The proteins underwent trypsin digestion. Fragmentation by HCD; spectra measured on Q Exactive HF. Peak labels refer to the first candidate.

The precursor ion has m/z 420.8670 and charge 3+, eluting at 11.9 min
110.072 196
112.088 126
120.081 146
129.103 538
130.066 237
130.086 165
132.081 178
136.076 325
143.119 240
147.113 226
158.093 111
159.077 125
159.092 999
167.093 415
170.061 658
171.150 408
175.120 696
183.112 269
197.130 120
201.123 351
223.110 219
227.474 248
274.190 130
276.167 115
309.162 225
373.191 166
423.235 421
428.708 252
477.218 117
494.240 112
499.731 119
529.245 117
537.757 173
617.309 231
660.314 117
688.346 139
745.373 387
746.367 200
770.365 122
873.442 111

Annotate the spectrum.
- 110.072: imm H
- 112.088: imm R-NH3
- 120.081: imm F
- 158.093: y_1-NH3
- 159.092: imm W
- 175.120: y_1
- 276.167: y_2
- 309.162: y_4(2+)
- 373.191: y_6(2+)
- 423.235: y_3
- 428.708: y_7-NH3(2+)
- 494.240: y_8(2+)
- 529.245: y_9-NH3(2+)
- 537.757: y_9(2+)
- 617.309: y_4
- 688.346: y_5
- 745.373: y_6
- 873.442: y_7

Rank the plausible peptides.
WSNQGAH[Carbamidomethyl]FTR 0.90

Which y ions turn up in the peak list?
y1, y2, y3, y4, y5, y6, y7, y8 and y9.

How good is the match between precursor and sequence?
The theoretical value, m/z 420.8671, yields a relative error of -0.3 ppm.

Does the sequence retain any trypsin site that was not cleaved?
Missed cleavages: none.